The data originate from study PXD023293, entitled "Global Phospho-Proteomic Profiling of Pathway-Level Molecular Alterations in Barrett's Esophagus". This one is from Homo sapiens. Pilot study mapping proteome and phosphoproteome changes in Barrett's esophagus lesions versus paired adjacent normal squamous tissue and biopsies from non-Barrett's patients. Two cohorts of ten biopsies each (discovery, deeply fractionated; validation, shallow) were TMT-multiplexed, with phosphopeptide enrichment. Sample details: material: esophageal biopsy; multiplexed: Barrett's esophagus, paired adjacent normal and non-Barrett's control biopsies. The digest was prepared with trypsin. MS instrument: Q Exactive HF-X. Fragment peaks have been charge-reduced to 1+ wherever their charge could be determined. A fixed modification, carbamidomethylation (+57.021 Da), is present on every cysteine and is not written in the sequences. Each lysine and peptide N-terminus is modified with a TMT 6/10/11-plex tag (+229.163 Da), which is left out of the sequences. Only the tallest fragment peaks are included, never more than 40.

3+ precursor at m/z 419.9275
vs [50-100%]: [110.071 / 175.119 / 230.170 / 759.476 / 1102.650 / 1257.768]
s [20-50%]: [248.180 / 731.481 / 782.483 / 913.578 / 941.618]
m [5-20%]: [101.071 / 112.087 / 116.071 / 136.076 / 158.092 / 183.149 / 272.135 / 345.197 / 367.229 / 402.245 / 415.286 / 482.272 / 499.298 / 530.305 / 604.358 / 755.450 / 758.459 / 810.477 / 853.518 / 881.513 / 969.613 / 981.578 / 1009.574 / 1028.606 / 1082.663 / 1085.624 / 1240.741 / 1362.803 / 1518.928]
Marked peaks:
112.087 → immonium R-17
158.092 → y1-17
175.119 → y1
230.170 → tag ion
272.135 → y2-17
345.197 → b1
402.245 → y3
482.272 → y4-17
499.298 → y4
731.481 → a3
759.476 → b3
913.578 → y6
941.618 → a5
969.613 → b5
1257.768 → parent
Possible peptides:
1. DGKPLNR: almost certain
Monoisotopic mass: 1256.7607 Da
Intensity explained: 52%
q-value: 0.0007
Protein match: Focadhesin (FOCAD, Q5VW36)
Position in protein: 850-856
Taxon: Homo sapiens
Stretches of unproven order: G2-K3